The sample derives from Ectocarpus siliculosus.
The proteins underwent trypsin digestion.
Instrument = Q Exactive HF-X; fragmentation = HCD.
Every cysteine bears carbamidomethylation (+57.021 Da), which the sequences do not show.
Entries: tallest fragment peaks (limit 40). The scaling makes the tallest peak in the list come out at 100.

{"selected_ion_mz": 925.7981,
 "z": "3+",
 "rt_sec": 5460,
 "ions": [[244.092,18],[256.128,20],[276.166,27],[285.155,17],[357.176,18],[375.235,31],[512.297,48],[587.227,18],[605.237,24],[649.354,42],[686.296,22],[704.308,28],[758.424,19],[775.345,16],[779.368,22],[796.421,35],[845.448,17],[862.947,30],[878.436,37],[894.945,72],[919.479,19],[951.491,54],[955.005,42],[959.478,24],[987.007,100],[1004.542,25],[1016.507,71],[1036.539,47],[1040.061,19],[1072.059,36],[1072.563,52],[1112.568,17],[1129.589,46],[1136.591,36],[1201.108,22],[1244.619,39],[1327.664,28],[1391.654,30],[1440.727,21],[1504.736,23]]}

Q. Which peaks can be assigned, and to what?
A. 276.166 = y2 +TR, 375.235 = y3 +V, 512.297 = y4 +H, 649.354 = y5 +H, 796.421 = y6 +F, 959.478 = y7 +Y, 1016.507 = y8 +G, 1129.589 = y9 +L, 1244.619 = y10 +D, 1391.654 = y11 +M(+15.99), 1504.736 = y12 +L, 894.945 = y15²⁺ +GNL, 951.491 = y16²⁺ +L, 987.007 = y17²⁺ +A, 1036.539 = y18²⁺ +V, 1072.059 = y19²⁺ +A, 1136.591 = y20²⁺ +E, 1201.108 = y21²⁺ +E, 704.308 = b7, 1112.568 = y9-NH3, 862.947 = y15-CH4SO²⁺, 955.005 = y17-CH4SO²⁺, 1004.542 = y18-CH4SO²⁺, 1040.061 = y19-CH4SO²⁺, 256.128 = b3-H2O, 357.176 = b4-H2O, 686.296 = b7-H2O, 285.155 = int(LGN), 1072.563 = y19²⁺+i

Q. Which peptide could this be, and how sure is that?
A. VSSTEEAVALGNLLM(+15.99)DLGYFHHVTR
Est. probability: 99%

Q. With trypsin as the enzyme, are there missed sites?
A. Zero.

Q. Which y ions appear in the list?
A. y2, y3, y4, y5, y6, y7, y8, y9, y10, y11, y12, y15, y16, y17, y18, y19, y20 and y21.